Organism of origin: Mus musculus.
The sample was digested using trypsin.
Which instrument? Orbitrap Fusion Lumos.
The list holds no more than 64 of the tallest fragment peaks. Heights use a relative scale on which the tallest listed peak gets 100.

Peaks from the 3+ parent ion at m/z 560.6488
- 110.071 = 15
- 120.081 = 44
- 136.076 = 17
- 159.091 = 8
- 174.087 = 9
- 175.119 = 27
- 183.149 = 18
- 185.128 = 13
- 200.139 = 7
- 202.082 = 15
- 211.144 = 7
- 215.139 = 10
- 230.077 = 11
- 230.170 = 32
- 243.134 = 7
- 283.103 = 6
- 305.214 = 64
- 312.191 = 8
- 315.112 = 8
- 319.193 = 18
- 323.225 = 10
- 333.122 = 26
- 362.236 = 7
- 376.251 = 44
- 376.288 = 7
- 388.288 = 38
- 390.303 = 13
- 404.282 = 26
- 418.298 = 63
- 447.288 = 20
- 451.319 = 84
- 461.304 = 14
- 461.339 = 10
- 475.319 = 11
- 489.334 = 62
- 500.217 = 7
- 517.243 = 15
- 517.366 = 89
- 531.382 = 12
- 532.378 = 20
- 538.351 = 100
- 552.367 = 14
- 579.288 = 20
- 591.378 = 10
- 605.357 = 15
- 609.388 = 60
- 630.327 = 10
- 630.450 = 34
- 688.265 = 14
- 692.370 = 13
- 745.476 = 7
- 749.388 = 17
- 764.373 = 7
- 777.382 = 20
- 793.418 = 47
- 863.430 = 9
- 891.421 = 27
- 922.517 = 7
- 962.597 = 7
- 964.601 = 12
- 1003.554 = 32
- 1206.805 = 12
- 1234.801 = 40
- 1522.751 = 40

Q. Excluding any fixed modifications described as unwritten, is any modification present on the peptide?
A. Yes, the peptide bears a TMTpro tag on K13.

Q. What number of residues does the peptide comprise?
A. 13 residues long.

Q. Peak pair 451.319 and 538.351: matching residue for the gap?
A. Peak-to-peak difference 87.032; matches serine (S), residue mass 87.032.

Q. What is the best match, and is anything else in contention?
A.
- NSMIALVDNLASK(tmtpro) - 99%

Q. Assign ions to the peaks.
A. 174.087 [a2+], 202.082 [b2+], 305.214 [intact tag], 315.112 [b3-H2O+], 333.122 [b3+], 451.319 [y1+], 500.217 [b5-NH3+], 517.243 [b5+], 538.351 [y2+], 591.378 [y3-H2O+], 609.388 [y3+], 630.327 [b6+]

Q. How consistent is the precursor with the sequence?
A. -0.2 ppm, based on a calculated m/z of 560.6489.

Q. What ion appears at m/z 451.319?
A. Peak m/z 451.319 -> y1+: the last residue (K), charge 1+.